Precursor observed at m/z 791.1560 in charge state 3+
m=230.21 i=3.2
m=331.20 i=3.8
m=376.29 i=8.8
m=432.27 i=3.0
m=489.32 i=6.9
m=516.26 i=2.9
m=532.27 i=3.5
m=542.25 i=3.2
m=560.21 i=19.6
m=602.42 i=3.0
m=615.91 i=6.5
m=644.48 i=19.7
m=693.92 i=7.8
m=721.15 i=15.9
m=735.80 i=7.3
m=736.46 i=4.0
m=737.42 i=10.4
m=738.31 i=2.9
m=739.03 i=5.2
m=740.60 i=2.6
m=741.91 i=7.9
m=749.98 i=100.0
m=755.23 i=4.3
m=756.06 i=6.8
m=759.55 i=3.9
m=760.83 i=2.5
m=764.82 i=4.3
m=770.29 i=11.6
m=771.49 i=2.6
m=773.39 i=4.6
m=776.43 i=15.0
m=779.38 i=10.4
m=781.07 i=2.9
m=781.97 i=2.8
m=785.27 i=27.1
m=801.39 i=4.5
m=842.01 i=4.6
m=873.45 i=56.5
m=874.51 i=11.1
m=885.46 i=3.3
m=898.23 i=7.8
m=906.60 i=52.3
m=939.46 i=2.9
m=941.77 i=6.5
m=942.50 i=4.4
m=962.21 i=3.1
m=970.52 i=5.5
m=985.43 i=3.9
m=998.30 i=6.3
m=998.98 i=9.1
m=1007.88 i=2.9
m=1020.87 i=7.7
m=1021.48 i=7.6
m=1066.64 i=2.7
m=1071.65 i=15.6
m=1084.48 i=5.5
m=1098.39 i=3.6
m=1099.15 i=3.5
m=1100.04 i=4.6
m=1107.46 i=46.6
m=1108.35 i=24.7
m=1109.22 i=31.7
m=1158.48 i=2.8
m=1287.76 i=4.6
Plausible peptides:
1. (tmt)-TTQPIQSVGK(tmt)PSSIIK(tmt) - firm, 99%
Modified residues: a TMT 6/10/11-plex tag on the N-terminus, a TMT 6/10/11-plex tag on K10 and a TMT 6/10/11-plex tag on K16 | Intensity explained: 59% | Bond coverage: 13 of 15 | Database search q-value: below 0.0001 | From protein: E3 ubiquitin-protein ligase RBBP6 (Rbbp6, P97868) | Residues: 1336-1351 | Protein's organism: Mus musculus | Measured neutral mass: 2370.446 Da | Order taken from the database: P4-I5, G9-K10
Ions assigned: 376.29 (y1+ +K(tmt)); 489.32 (y2+ +I); 602.42 (y3+ +I); 776.43 (y5+ +SS); 873.45 (y6+ +P); 1287.76 (y8+ +GK(tmt)); 644.48 (y8++); 693.92 (y9++ +V); 737.42 (y10++ +S); 801.39 (y11++ +Q); 906.60 (y13++ +PI); 970.52 (y14++ +Q); 331.20 (b1+ +(tmt)-T); 432.27 (b2+ +T); 560.21 (b3+ +Q); 770.29 (b5+ +PI); 985.43 (b7+ +QS); 1084.48 (b8+ +V); 749.98 (b10++ +GK(tmt)); 842.01 (b12++ +PS); 885.46 (b13++ +S); 998.98 (b15++ +II); 542.25 (b3-H2O+); 532.27 (a3+); 785.27 (precursor-H2O+++); 771.49 (b5+ iso1); 874.51 (y6+ iso1)

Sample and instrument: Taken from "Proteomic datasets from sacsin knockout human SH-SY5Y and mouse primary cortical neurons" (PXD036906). The sample was taken from Mus musculus. The study asks how loss of sacsin, the protein mutated in the inherited cerebellar ataxia ARSACS, causes cellular deficits. Sacsin knockout and wild type human SH-SY5Y cells and mouse primary cortical neurons were profiled by proteome, phosphoproteome, kinome and surfaceome analyses. The single run here is a TMT-multiplexed primary neuron proteome search result that combines both genotypes. The digestion used trypsin. Fragmentation method: CID. Low-resolution MS/MS; allow 0.5 m/z on fragment masses.